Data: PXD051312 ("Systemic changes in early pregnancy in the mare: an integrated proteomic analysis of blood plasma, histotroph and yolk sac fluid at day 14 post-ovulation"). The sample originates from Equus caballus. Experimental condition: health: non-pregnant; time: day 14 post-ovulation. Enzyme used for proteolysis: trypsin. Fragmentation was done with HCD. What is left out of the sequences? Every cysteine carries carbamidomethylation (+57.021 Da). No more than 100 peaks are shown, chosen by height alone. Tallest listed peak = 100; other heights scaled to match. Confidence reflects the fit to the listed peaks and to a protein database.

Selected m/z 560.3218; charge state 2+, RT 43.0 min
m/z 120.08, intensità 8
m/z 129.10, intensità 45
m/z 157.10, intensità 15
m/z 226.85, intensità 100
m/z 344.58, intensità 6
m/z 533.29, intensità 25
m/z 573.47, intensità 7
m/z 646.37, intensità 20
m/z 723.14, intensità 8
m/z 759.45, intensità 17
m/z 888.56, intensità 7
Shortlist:
1. TMKIIPFNR: strong, 90%
PTMs: none | Elemental formula: C51H86N14O12S | Bond coverage: 3 of 8 | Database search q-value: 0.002 | From protein: Fibrinogen gamma chain (FGG, F6W2Y1) | Protein positions: 416-424 | Species: Equus caballus | Specificity: one end was not made by the enzyme | Order taken from the database: T1-K3, P6-R9
Fragment ions: immonium F at 120.08, y4 at 533.29, y5 at 646.37, y6 at 759.45